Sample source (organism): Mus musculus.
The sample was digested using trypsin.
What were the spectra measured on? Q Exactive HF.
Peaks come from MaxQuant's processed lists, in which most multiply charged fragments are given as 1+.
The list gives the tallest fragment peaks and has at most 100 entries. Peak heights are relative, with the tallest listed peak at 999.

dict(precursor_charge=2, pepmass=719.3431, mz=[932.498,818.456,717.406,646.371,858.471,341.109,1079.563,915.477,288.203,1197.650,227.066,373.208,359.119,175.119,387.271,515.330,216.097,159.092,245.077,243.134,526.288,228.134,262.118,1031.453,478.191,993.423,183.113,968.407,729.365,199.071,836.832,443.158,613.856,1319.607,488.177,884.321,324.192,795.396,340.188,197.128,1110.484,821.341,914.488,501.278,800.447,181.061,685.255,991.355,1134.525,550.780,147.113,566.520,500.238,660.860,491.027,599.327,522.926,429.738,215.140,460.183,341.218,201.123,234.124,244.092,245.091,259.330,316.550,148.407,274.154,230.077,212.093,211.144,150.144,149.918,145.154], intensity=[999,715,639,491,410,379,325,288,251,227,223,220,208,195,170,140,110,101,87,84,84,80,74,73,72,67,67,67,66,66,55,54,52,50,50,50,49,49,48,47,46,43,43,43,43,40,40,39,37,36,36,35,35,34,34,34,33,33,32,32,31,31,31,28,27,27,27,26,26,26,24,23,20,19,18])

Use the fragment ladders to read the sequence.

The precursor ion (m/z 719.3431, charge 2+) has a neutral mass of 1436.672 Da.

With water plus a proton (19.018) as the starting point, the y ladder from the C-terminus reads:
y1 175.119: +156.101 = R
y2 288.203: +113.084 = L/I
y3 387.271: +99.068 = V
y4 515.330: +128.059 = Q
y5 646.371: +131.041 = M
y6 717.406: +71.035 = A
y7 818.456: +101.050 = T
y8 932.498: +114.042 = N
y9 1079.563: +147.065 = F
From the last y ion to the whole peptide (MH+): 358.12 = a gap, left open

b series, reading in from the N-terminus, initial value a proton (1.007):
b2 245.077: +244.070 = a mass that would fit D + E, or M(+15.99) + P
b3 359.119: +114.042 = N

These singly charged ions give only part of the sequence: {244.070}NFNTAMQVLR. L is written for L/I.

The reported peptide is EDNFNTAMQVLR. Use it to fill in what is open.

ED weighs 244.070, for the gap of 244.070.
Whole peptide: calculated 1436.672 Da, measured 1436.672.

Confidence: 99%
Annotated peaks: y1 175.119, NT internal 216.097, b2-H2O 227.066, QV internal 228.134, DN internal 230.077, NF-CO internal 234.124, b2 245.077, NF internal 262.118, y2 288.203, b3-H2O 341.109, QVL internal 341.218, b3 359.119, y3 387.271, b4-H2O 488.177, y4 515.330, y5 646.371, y6 717.406, y7-H2O 800.447, y7 818.456, y8-H2O 914.488, y8-NH3 915.477, y8 932.498, y9 1079.563